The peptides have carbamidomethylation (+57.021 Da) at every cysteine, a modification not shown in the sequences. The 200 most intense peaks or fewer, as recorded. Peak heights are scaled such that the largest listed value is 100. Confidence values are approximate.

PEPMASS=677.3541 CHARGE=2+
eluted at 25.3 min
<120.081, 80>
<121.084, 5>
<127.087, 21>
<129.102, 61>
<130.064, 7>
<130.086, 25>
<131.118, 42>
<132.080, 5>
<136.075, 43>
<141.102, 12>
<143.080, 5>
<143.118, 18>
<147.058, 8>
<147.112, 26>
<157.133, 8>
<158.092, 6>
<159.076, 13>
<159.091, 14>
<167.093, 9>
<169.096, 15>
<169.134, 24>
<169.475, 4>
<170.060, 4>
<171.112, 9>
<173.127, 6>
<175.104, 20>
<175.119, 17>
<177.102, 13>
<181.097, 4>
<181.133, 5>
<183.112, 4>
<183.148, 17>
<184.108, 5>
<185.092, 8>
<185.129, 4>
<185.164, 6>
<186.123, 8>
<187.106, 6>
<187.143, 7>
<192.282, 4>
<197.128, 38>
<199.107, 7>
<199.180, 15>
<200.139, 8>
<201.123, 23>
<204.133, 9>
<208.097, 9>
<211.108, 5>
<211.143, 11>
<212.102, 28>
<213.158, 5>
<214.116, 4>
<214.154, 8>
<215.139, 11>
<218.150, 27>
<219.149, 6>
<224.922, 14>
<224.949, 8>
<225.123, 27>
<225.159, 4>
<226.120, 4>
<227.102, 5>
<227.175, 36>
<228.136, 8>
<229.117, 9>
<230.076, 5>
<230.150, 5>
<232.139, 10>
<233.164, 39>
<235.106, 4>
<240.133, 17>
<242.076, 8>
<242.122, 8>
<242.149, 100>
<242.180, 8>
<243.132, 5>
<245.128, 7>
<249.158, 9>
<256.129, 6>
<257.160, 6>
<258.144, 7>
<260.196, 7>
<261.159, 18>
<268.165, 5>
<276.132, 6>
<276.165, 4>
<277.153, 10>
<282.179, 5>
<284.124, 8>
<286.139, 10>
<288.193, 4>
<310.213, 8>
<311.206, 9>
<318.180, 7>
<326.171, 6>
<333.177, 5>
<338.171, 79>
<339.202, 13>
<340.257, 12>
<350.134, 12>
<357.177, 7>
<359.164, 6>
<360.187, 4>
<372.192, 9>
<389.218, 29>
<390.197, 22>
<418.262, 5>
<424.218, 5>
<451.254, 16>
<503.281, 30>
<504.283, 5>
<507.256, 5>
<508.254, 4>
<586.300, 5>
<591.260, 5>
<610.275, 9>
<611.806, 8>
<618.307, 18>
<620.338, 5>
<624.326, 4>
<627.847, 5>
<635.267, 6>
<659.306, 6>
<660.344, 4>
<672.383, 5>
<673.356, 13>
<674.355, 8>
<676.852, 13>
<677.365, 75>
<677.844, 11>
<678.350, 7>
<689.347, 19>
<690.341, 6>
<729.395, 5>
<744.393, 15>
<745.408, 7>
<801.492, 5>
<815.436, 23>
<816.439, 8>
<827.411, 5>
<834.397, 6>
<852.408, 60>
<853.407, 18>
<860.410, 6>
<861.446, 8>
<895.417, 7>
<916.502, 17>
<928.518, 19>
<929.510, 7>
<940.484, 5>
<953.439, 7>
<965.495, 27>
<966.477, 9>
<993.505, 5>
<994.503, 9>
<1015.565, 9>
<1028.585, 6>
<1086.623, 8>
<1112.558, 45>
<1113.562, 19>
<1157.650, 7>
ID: LQFIYADLGDAK, probability 0.99
Modified residues: none; Chemical formula: C63H96N14O19; Monoisotopic mass: 1352.6976 Da; Mass error: -2.9 ppm; Cleavages seen: 10 of 11; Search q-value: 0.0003; Observed mass: 1352.694 Da
Labelled peaks:
* 242.149 = b2
* 120.081 = immonium F
* 129.102 = y1-H2O
* 852.408 = y8
* 1112.558 = y10
* 136.075 = immonium Y
* 503.281 = y5
* 389.218 = b3
* 965.495 = y9
* 218.150 = y2
* 225.123 = b2-NH3
* 147.112 = y1
* 130.086 = y1-NH3
* 201.123 = y2-NH3
* 390.197 = y4
* 689.347 = y7
* 1113.562 = y10 M+1
* 618.307 = y6
* 853.407 = y8 M+1
* 350.134 = YAD internal
* 286.139 = DLG internal
* 372.192 = b3-NH3
* 214.154 = a2
* 200.139 = y2-H2O
* 611.806 = y11-H2O(2+)
* 357.177 = ADLG internal
* 834.397 = b7-NH3
* 121.084 = immonium F M+1
* 504.283 = y5 M+1
* 333.177 = y3

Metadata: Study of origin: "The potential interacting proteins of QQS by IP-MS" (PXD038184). The biological material was derived from Arabidopsis thaliana. The enzyme used for digestion was trypsin. Spectra from LTQ, fragmentation method HCD.